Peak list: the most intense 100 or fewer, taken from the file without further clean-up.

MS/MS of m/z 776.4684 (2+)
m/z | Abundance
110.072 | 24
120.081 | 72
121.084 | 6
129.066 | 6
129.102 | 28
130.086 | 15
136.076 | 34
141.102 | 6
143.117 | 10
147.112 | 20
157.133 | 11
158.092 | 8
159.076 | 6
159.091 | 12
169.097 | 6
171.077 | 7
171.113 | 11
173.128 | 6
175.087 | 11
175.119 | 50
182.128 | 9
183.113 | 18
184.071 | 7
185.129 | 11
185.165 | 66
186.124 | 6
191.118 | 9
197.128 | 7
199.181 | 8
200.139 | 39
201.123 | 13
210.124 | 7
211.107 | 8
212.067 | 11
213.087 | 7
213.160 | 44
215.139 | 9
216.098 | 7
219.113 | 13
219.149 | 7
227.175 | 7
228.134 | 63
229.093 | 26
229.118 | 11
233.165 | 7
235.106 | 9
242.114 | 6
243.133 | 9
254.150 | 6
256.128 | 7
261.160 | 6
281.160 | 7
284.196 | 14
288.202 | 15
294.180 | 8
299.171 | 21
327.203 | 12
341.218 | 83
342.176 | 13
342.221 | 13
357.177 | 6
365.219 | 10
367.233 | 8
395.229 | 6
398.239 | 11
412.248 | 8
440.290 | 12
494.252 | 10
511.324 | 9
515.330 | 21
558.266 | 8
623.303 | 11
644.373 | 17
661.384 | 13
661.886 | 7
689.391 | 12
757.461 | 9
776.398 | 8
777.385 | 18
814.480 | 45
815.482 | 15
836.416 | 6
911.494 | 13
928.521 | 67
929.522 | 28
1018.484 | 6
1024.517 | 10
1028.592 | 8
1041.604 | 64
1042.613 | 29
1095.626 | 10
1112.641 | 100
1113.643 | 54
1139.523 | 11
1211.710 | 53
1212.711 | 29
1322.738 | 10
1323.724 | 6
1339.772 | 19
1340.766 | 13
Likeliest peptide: IVQVALNGLENILR
Posterior probability: 0.99
Mods: none
Formula: C69H122N20O20
Mass error: +5.0 ppm
Share of listed intensity explained: 65%
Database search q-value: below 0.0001
Neutral mass: 1550.922 Da
Order not shown by the fragments: I1-V2, N11-I12
Ions assigned: 143.117 [internal-VA-CO], 157.133 [internal-AL-CO], 158.092 [y(1)-NH3], 171.113 [internal-VA], 175.119 [y(1)], 185.129 [internal-AL], 185.165 [a(2)], 199.181 [internal-IL-CO], 200.139 [internal-VQ-CO], 213.160 [b(2)], 215.139 [internal-LE-CO], 227.175 [internal-IL], 228.134 [internal-VQ], 243.133 [internal-LE], 284.196 [internal-VAL], 288.202 [y(2)], 299.171 [internal-QVA], 327.203 [internal-VQV], 341.218 [b(3)], 342.221 [b(3)+i], 357.177 [internal-LEN], 398.239 [internal-VQVA], 440.290 [b(4)], 511.324 [b(5)], 515.330 [y(4)], 644.373 [y(5)], 661.384 [y(12)-H2O²⁺], 661.886 [y(12)-H2O²⁺+i], 757.461 [y(6)], 814.480 [y(7)], 815.482 [y(7)+i], 911.494 [y(8)-NH3], 928.521 [y(8)], 929.522 [y(8)+i], 1041.604 [y(9)], 1042.613 [y(9)+i], 1095.626 [y(10)-NH3], 1112.641 [y(10)], 1113.643 [y(10)+i], 1211.710 [y(11)], 1212.711 [y(11)+i], 1322.738 [y(12)-NH3], 1339.772 [y(12)], 1340.766 [y(12)+i]

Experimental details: The sample comes from Homo sapiens. Experimental condition: strain: UM-UC-3; material: cultured cells; genotype: empty vector control; health: urothelial carcinoma; medium: DMEM GlutaMAX with 10% fetal calf serum. The proteins were cleaved with trypsin. Spectra were acquired by HCD fragmentation; the instrument was Q Exactive.